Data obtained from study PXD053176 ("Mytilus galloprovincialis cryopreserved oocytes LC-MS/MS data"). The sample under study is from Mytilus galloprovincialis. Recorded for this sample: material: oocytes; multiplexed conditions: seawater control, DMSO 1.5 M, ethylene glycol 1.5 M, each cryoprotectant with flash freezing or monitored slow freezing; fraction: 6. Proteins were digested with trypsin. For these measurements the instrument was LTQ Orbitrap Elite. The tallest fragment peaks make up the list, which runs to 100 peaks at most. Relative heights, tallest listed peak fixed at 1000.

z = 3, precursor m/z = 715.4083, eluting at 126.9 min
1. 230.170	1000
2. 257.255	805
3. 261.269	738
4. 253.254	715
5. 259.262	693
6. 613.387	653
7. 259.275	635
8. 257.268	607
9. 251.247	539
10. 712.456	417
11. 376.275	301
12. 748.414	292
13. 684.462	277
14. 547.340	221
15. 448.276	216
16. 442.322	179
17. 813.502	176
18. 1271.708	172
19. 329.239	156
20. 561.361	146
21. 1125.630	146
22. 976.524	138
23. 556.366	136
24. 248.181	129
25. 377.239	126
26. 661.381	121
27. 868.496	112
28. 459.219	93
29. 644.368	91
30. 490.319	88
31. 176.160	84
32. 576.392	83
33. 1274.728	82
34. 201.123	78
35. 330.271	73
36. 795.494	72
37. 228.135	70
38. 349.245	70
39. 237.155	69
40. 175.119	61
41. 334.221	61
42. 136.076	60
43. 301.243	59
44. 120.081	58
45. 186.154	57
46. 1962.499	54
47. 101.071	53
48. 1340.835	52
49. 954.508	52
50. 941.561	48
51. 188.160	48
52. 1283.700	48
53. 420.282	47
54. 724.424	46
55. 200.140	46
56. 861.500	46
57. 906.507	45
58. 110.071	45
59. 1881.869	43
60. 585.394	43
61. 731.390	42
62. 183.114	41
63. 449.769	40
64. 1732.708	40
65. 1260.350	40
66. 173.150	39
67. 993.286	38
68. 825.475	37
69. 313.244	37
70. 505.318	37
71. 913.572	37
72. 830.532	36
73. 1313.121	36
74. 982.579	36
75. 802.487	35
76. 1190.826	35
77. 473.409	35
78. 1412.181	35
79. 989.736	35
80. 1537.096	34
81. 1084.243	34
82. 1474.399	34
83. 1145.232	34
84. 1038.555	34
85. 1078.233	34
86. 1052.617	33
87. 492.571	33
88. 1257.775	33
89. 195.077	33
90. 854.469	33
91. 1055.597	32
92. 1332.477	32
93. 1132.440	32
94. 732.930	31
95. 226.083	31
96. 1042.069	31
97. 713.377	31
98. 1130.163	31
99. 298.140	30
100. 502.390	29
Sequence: [TMT6plex]-VLNGVTQNLDISNGNK[TMT6plex]
Probability correct: 99%
Close rivals: n/a
PTMs: a TMT 6/10/11-plex tag on the N-terminus and a TMT 6/10/11-plex tag on K16; Formula: C86[13C]8H160N24[15N]2O30; Mass error: +1.3 ppm; Matched intensity: 35%; Bond coverage: 15 of 15; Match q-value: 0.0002; Organism: Mytilus galloprovincialis; Stretches of unproven order: none
Ions assigned: [(376.275, "y1+ +K[TMT6plex]"), (490.319, "y2+ +N"), (547.340, "y3+ +G"), (661.381, "y4+ +N"), (748.414, "y5+ +S"), (861.500, "y6+ +I"), (976.524, "y7+ +D"), (329.239, "b1+ +[TMT6plex]-V"), (442.322, "b2+ +L"), (556.366, "b3+ +N"), (613.387, "b4+ +G"), (712.456, "b5+ +V"), (813.502, "b6+ +T"), (941.561, "b7+ +Q"), (1055.597, "b8+ +N"), (731.390, "y5-NH3+"), (795.494, "b6-H2O+"), (301.243, "a1+"), (585.394, "a4+"), (684.462, "a5+"), (913.572, "a7+"), (101.071, "immonium Q"), (230.170, "whole tag")]